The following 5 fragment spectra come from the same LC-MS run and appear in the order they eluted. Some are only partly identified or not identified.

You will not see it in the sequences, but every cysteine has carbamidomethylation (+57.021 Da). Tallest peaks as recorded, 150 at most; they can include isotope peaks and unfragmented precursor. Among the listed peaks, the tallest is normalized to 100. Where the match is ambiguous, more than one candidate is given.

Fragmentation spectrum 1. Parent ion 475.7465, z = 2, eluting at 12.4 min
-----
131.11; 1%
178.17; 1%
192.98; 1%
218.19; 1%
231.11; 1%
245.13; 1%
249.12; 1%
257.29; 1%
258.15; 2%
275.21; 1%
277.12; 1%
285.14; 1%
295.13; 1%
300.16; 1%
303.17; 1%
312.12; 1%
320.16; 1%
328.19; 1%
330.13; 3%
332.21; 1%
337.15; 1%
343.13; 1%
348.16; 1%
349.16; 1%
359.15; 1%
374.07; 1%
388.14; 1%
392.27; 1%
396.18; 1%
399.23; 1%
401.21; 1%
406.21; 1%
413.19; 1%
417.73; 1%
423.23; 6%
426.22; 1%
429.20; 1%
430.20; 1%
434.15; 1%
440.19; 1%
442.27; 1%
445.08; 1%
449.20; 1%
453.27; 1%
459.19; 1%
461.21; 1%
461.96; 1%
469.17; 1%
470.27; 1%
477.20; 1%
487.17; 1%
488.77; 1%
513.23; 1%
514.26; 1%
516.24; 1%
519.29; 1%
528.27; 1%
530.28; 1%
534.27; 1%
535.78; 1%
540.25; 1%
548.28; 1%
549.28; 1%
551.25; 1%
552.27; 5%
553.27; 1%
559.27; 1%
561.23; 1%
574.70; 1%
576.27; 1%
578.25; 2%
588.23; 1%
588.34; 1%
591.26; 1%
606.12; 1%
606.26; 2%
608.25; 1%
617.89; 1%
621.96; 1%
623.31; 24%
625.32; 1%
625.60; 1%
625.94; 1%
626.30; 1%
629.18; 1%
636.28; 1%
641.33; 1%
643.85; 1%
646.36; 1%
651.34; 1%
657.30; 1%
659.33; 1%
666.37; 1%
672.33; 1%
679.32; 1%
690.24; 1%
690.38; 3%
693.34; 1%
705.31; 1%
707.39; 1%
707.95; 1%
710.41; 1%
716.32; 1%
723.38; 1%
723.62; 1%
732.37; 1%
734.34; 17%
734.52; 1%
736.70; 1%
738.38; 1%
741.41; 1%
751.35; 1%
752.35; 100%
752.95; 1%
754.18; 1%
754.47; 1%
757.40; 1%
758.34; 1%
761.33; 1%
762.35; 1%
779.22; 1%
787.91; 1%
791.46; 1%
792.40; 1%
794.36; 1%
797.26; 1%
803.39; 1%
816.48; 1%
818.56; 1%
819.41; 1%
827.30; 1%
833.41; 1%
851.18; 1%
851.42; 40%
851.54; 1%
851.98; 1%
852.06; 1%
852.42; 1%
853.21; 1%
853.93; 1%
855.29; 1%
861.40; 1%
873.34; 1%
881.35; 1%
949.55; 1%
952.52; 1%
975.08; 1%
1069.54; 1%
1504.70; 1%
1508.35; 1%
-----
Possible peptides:
* VVQ(deam)AEFEK (confidence 99%)
Monoisotopic mass: 949.4757 Da
Explained intensity: 79%
Residues whose order the peaks leave open: F6-K8
Fragment ions:
752.35  y6
851.42  y7
623.31  y5
734.34  y6-H2O
423.23  y3
552.27  y4
330.13  int. Q(deam)AE
258.15  y2-H2O
477.20  int. Q(deam)AEF
534.27  y4-H2O
328.19  b3
429.20  int. VQ(deam)AE
348.16  int. AEF
553.27  y4 isotope
833.41  y7-H2O
300.16  int. VQ(deam)A
399.23  b4
312.12  int. Q(deam)AE-H2O
426.22  y7++
528.27  b5
349.16  int. AEF isotope
430.20  int. VQ(deam)AE isotope

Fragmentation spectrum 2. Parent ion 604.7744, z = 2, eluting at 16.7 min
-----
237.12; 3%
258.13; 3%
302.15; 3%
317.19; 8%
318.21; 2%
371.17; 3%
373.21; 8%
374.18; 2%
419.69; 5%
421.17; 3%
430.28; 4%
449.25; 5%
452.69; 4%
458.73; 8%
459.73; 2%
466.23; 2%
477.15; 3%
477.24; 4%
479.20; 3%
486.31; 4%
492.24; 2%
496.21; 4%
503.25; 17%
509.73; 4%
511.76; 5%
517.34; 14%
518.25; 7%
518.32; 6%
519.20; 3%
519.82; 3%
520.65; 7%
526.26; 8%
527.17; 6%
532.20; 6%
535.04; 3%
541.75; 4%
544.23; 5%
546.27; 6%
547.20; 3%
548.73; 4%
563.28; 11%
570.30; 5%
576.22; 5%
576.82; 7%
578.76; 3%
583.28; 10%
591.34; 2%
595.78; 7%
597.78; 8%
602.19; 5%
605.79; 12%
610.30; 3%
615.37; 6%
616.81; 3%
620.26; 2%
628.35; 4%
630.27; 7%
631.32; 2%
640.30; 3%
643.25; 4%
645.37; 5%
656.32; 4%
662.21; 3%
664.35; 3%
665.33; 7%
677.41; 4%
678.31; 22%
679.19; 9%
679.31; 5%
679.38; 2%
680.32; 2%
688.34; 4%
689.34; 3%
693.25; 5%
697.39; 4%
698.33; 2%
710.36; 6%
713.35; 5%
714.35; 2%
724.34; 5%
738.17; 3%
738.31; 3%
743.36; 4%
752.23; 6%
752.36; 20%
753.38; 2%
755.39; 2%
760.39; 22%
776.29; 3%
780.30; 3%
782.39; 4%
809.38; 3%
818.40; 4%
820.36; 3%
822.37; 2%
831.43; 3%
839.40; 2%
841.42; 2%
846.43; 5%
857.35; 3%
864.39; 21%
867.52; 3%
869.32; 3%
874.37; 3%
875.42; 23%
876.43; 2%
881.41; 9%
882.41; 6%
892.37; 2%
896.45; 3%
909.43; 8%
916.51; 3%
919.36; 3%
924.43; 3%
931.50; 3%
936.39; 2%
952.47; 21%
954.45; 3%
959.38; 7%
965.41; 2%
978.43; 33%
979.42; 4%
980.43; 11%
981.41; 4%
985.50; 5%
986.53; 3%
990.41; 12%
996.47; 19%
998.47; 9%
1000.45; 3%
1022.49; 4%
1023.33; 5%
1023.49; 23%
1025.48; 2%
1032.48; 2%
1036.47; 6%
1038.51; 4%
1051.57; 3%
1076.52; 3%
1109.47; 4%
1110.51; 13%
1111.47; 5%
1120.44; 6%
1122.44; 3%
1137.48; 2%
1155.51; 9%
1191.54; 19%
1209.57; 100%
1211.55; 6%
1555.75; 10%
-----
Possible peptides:
* VMNWDAQ(deam)TSR (confidence 85%)
Monoisotopic mass: 1207.5292 Da
Explained intensity: 11%
Residues whose order the peaks leave open: Q7-R10
Fragment ions:
978.43  y8
678.31  y6
864.39  y7
563.28  y5
595.78  parent-H2O++
679.31  y6 isotope
1109.47  y9
680.32  y6 2nd isotope
492.24  y4

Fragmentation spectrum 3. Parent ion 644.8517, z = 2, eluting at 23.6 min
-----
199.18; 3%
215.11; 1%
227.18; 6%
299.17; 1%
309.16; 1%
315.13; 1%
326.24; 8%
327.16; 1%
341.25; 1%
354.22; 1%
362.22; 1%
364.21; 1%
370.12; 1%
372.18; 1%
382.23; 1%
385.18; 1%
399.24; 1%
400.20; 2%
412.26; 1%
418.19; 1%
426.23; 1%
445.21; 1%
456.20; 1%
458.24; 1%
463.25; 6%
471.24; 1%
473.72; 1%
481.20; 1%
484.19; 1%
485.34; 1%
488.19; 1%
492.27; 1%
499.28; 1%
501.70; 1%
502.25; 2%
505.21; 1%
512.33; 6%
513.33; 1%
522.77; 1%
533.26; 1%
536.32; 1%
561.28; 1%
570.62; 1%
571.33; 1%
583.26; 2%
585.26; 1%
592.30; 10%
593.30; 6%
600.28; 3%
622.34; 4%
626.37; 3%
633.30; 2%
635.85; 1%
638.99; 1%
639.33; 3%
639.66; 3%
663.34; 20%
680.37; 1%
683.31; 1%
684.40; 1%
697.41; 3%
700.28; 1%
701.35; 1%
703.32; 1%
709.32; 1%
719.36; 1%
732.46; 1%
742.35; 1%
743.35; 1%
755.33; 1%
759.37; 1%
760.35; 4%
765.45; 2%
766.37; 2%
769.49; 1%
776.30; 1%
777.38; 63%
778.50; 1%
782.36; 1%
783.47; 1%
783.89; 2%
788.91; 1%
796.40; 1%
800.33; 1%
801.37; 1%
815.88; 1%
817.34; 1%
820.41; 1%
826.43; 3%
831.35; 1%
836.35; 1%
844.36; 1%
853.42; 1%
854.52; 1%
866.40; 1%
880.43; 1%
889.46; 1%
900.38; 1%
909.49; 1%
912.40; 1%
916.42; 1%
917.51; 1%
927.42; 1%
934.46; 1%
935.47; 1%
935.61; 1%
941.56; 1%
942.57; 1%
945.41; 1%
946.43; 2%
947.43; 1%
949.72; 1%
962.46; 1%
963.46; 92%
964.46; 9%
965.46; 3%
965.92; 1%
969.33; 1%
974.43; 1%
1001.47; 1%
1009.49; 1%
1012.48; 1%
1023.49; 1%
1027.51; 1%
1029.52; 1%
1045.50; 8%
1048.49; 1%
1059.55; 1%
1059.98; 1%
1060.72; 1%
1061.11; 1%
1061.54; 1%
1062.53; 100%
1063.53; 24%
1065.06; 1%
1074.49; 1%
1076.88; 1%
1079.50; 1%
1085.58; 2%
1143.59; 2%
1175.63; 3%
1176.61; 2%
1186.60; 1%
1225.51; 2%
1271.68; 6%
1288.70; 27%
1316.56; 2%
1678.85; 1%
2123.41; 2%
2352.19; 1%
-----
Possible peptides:
* LIVWNAQ(deam)TTNK (confidence 98%)
Monoisotopic mass: 1287.6823 Da
Explained intensity: 76%
Residues whose order the peaks leave open: T8-K11
Fragment ions:
1062.53  y9
963.46  y8
777.38  y7
1288.70  parent
1063.53  y9 isotope
663.34  y6
592.30  y5
964.46  y8 isotope
326.24  b3
1045.50  y9-NH3
227.18  b2
512.33  b4
463.25  y4
593.30  y5 isotope
760.35  y7-NH3
626.37  b5
965.46  y8 2nd isotope
199.18  a2
697.41  b6
1175.63  y10
400.20  int. VWN
946.43  y8-NH3
947.43  y8-NH3 isotope
909.49  b8-H2O
759.37  y7-H2O
635.85  parent-H2O++
471.24  int. VWNA
680.37  b6-NH3
473.72  y8-NH3++
399.24  int. IVW
522.77  y9-H2O++

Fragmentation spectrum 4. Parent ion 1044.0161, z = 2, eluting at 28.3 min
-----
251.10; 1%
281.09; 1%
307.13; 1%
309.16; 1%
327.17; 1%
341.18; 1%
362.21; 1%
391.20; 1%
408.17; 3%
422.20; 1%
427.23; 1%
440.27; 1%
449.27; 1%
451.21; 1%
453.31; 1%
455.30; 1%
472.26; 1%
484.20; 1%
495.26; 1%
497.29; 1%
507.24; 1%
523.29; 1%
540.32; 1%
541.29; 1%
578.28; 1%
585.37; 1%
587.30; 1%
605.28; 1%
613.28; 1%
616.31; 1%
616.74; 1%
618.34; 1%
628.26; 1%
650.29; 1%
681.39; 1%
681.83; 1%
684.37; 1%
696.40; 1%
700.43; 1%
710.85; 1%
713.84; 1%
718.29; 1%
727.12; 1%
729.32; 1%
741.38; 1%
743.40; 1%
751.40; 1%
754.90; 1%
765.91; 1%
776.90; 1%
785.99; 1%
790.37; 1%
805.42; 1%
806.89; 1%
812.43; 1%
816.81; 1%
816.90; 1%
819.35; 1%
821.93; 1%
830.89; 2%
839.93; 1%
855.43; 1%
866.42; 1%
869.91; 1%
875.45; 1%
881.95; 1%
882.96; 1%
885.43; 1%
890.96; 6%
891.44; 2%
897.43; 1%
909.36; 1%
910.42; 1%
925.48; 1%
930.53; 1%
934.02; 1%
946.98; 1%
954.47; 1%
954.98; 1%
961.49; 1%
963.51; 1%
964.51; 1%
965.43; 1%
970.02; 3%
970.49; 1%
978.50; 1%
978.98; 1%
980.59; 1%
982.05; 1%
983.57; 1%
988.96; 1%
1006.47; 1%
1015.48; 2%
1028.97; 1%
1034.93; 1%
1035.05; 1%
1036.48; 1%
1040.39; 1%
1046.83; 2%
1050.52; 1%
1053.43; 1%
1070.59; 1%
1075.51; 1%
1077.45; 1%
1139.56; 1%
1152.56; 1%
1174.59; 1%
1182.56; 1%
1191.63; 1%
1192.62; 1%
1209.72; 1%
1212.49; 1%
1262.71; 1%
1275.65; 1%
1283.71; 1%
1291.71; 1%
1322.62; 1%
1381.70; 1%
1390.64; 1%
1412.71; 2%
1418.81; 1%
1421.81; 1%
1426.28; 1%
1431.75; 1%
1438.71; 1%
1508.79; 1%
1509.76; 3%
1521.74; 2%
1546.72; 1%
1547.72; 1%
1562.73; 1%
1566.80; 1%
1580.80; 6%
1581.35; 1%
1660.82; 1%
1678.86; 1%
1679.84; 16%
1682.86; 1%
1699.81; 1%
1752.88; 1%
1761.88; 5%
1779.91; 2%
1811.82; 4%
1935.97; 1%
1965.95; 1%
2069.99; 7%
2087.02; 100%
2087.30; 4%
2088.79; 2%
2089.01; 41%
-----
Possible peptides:
* LNAQ(deam)IGVDTHAAM(ox)VAAVTSSN (confidence 35%)
* LN(deam)AQIGVDTHAAM(ox)VAAVTSSN (confidence 35%)
Too few site-determining ions to place the modification firmly.
Fragment ions, taking the likeliest candidate:
2087.02  parent
1679.84  b17
1580.80  b16
890.96  b18++
408.17  y4
1509.76  b15
1192.62  b12
881.95  b18-H2O++
925.48  b19-H2O++
1546.72  y16
578.28  y6
507.24  y5
1275.65  b13-CH4SO
1438.71  b14
1547.72  y16 isotope
1390.64  y14
1174.59  b12-H2O
1050.52  b10
541.29  b5
812.43  b8
710.85  b14-H2O++
523.29  b5-H2O
1322.62  b13-NH3
307.13  y3

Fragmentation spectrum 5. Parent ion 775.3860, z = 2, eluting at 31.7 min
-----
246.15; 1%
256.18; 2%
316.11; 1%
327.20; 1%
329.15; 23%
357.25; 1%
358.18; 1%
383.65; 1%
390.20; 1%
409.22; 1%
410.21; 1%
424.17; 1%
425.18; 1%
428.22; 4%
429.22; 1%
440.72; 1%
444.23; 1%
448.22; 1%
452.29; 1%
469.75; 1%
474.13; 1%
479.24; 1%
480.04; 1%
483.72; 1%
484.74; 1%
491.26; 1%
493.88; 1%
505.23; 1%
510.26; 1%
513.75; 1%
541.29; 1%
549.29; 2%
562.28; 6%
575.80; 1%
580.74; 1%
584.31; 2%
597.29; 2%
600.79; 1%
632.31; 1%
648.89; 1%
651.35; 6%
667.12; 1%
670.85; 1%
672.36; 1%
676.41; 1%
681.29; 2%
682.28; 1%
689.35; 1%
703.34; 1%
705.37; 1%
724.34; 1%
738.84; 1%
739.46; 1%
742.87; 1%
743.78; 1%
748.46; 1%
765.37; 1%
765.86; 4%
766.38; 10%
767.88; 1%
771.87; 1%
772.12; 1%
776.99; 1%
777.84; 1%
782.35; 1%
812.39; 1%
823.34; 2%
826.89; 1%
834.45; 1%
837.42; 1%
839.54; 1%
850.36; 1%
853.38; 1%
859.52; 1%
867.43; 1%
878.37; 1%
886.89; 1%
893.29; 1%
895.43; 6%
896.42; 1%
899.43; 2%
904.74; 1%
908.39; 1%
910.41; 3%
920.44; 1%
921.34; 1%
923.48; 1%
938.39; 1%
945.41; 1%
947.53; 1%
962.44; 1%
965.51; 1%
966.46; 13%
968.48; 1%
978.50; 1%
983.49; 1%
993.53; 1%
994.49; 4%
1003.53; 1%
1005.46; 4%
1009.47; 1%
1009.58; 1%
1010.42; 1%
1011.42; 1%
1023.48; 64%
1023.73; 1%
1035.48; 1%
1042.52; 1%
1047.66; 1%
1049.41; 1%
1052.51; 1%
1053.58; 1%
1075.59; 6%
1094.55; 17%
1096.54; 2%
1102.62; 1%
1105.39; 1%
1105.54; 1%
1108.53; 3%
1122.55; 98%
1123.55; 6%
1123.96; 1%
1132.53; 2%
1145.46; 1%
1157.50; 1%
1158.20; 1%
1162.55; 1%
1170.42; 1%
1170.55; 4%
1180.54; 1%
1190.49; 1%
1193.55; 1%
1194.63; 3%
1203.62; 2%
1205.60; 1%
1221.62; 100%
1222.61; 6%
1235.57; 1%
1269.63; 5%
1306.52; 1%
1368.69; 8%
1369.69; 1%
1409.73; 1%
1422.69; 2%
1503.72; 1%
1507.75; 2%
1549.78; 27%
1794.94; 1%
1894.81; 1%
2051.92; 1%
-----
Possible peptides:
* ITGHEIDEAGVVFY (confidence 99%)
Monoisotopic mass: 1548.7460 Da
Explained intensity: 70%
Residues whose order the peaks leave open: I1-H4, E5-I6
Fragment ions:
1221.62  b12
1122.55  b11
1023.48  b10
329.15  y2
1094.55  a11
966.46  b9
766.38  b7
1368.69  b13
651.35  b6
895.43  b8
1222.61  b12 isotope
1123.55  b11 isotope
994.49  y9-H2O
1005.46  b10-H2O
428.22  y3
584.31  y5
1203.62  b12-H2O
896.42  b8 isotope
1369.69  b13 isotope
409.22  b4
867.43  a8
316.11  int. DEA
429.22  y3 isotope
425.18  int. TGHE
448.22  b8++
327.20  int. AGVV

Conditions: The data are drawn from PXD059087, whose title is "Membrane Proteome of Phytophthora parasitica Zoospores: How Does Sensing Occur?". Sample from Phytophthora nicotianae. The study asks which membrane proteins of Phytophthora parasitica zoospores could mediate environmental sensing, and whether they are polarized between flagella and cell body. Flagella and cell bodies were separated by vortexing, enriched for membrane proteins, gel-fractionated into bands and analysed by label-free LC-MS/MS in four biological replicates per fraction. Experimental condition: material: zoospore flagella membrane fraction; time: zoospore stage; medium: V8 liquid medium, then 2% water agar for 7 days, zoospores released in water; extract: membrane-enriched (Mem-PER), SDS-PAGE gel band in-gel tryptic digest. Proteolytic enzyme: trypsin. The instrument in this experiment was timsTOF Pro.